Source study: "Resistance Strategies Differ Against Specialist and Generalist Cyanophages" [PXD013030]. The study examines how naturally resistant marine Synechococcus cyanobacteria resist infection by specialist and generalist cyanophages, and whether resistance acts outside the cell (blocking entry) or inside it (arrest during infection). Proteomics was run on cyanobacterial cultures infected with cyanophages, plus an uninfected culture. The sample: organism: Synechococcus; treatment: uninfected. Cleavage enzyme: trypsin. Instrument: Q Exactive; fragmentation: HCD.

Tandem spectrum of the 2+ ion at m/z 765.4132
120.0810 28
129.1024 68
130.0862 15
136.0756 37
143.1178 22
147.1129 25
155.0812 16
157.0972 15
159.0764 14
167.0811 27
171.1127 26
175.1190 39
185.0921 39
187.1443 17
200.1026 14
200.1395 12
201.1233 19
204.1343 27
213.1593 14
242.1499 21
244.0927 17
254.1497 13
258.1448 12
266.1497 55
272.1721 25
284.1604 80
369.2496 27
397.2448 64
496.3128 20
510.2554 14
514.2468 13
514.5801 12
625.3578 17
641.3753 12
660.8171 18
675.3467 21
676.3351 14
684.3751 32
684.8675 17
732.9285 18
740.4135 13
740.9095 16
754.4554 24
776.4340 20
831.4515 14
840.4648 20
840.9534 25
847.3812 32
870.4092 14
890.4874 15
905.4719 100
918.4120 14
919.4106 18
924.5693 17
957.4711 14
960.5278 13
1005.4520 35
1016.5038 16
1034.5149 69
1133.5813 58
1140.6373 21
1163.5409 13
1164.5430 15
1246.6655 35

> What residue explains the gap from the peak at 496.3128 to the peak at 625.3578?
The gap amounts to 129.0450; the matching residue is glutamate (E) at residue mass 129.0426.

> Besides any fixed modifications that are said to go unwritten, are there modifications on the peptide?
None to report.

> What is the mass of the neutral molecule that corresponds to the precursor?
Neutral mass: 1528.812 Da; formula: (m/z − 1.00728) × 2.

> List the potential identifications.
PSVLVEPAQVYAEK (confidence 99%)

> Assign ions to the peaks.
ion	m/z
y1-H2O	129.1024
y1-NH3	130.0862
imm. Y	136.0756
y1	147.1129
a2	157.0972
b2-H2O	167.0811
b2	185.0921
int. AQ	200.1026
int. VL	213.1593
y2-H2O	258.1448
b3-H2O	266.1497
b3	284.1604
a4	369.2496
b4	397.2448
b5	496.3128
y4	510.2554
b6	625.3578
y8	905.4719
y9-H2O	1016.5038
y9	1034.5149
y10	1133.5813
y11	1246.6655

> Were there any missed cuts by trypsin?
No missed cleavages.

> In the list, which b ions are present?
b2, b3, b4, b5 and b6.

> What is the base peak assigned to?
The peak at m/z 905.4719 comes from y8, that is, the last 8 residues (PAQVYAEK), charge 1+.